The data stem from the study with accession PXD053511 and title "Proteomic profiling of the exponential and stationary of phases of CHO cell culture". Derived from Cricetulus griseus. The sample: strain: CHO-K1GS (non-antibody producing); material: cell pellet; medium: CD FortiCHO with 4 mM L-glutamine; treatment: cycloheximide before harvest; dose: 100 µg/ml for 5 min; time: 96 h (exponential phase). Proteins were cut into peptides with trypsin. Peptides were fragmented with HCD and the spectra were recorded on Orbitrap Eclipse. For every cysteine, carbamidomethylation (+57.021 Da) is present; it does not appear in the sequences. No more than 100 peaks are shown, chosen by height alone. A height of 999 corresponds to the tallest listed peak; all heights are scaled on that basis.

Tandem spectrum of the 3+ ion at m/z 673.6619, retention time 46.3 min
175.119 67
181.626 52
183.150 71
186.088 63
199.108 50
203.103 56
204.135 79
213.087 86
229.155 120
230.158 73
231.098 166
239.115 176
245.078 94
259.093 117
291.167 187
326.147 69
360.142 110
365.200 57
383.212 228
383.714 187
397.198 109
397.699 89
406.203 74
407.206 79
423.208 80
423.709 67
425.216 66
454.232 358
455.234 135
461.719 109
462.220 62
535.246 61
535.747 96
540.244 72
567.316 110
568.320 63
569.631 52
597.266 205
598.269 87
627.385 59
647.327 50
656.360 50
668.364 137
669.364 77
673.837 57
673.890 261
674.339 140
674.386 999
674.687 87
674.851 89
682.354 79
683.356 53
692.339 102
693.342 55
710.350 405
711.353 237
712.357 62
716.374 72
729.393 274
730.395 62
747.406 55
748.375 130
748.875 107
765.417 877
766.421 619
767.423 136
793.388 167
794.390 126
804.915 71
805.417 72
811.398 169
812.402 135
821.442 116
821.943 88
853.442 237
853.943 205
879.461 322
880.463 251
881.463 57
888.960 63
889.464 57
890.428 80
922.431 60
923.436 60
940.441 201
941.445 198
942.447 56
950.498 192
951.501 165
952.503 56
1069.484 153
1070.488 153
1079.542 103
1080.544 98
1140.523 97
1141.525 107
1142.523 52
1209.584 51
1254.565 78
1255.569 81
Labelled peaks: 765.417 (y7), 766.421 (y7 isotope), 710.350 (b7), 454.232 (y4), 879.461 (y8), 880.463 (y8 isotope), 711.353 (b7 isotope), 383.212 (y7 2+), 597.266 (b6), 940.441 (b9), 941.445 (b9 isotope), 950.498 (y9), 291.167 (y3), 383.714 (y7 2+ isotope), 239.115 (b2), 811.398 (b8), 793.388 (b8-H2O), 231.098 (int. TE), 951.501 (y9 isotope), 1070.488 (b10 isotope), 1069.484 (b10), 668.364 (y6), 767.423 (y7 2nd isotope), 455.234 (y4 isotope), 812.402 (b8 isotope), 794.390 (b8-H2O isotope), 259.093 (int. EE), 567.316 (y5), 360.142 (int. TEE), 461.719 (b9-H2O 2+), 397.198 (b8-H2O 2+), 1141.525 (b11 isotope), 1079.542 (y10), 692.339 (b7-H2O), 1080.544 (y10 isotope), 1140.523 (b11), 397.699 (b8-H2O 2+ isotope), 598.269 (b6 isotope), 213.087 (int. TE-H2O), 1255.569 (b12 isotope), 204.135 (y2), 407.206 (b4-H2O), 682.354 (a7), 1254.565 (b12), 669.364 (y6 isotope), 406.203 (b8 2+), 540.244 (b5), 326.147 (b3), 425.216 (b4), 186.088 (int. AN), 568.320 (y5 isotope), 462.220 (b9-H2O 2+ isotope), 712.357 (b7 2nd isotope), 535.246 (b10 2+), 922.431 (b9-H2O), 923.436 (b9-H2O isotope), 881.463 (y8 2nd isotope), 203.103 (int. TE-CO), 942.447 (b9 2nd isotope), 952.503 (y9 2nd isotope), 747.406 (y7-H2O), 693.342 (b7-H2O isotope), 683.356 (a7 isotope), 1142.523 (b11 2nd isotope), 199.108 (int. PT)
Sequences that fit:
1) THSVN[+0.9840]GITEEANPTIYSGK, probability 0.99
Mods: deamidation on N5 | Elemental formula: C86H135N23O33 | Calculated monoisotopic mass: 2017.9593 Da | Precursor error: +2.3 ppm | Intensity explained: 68% | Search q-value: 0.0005 | Stretches of unproven order: T1-H2, G18-K19